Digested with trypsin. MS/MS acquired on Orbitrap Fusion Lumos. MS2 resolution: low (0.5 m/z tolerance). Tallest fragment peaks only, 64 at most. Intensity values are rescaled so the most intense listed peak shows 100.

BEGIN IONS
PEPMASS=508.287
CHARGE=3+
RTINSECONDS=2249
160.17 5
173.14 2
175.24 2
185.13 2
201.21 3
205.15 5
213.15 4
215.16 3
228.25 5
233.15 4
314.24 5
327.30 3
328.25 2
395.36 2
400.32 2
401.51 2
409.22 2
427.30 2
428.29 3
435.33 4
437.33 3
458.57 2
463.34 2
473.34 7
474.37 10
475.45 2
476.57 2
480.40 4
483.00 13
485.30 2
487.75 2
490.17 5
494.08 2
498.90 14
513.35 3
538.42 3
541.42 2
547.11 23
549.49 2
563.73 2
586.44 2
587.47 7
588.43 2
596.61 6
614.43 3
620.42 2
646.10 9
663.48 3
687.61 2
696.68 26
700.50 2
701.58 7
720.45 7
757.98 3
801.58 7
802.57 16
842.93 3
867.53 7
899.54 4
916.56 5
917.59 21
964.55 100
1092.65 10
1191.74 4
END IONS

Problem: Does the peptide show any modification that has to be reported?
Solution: No, none to report.

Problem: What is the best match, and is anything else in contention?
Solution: MTVVKPFGDLFLR (firm, 99%)

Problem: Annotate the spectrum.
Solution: {"964.55": "y8", "696.68": "y12++", "547.11": "y9++", "483.00": "y8++", "1092.65": "y9", "646.10": "y11++", "867.53": "y7", "720.45": "y6", "596.61": "y10++", "205.15": "a2", "314.24": "b3-H2O", "435.33": "y3", "1191.74": "y10", "233.15": "b2", "215.16": "b2-H2O", "663.48": "y5", "541.42": "b5-H2O"}

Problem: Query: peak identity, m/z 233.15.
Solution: m/z 233.15 is identified as b2, representing the first 2 residues (MT), charge 1+.